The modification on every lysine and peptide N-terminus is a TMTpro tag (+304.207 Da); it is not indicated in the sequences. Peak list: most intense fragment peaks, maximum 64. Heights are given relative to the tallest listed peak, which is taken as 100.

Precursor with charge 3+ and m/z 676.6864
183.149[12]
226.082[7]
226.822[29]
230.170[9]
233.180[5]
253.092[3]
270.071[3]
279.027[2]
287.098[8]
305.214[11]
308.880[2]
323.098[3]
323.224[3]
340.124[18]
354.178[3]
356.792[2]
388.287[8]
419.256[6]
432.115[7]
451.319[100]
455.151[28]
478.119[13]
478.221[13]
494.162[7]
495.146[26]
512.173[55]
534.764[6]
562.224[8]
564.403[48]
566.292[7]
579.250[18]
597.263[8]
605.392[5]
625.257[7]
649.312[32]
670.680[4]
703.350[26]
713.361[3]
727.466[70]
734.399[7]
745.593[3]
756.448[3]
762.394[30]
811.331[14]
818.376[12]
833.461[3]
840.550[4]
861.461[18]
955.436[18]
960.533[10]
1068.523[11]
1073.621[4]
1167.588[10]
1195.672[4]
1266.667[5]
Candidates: {"DDNLVVLHDHYLDR": "secure, 99%"}
Modified residues: only the fixed ones | Chemical formula: C83[13C]7H139N23[15N]2O28 | Monoisotopic mass: 2027.0397 Da | Mass error: -1.1 ppm | Explained intensity: 28% | Bonds covered: 8 of 13 | Neutral mass: 2027.037 Da
Ions assigned:
ion	m/z
whole tag	305.214
y7(2+)	478.221
y8(2+)	534.764
y4	566.292
b3	649.312
precursor-H2O(3+)	670.680
y5	703.350
a4	734.399
b4	762.394
y6	818.376
b5	861.461
y7	955.436
b6	960.533
y8	1068.523
b7	1073.621
y9	1167.588
y10	1266.667

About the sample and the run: enzyme=trypsin. MS/MS acquired on Orbitrap Fusion Lumos.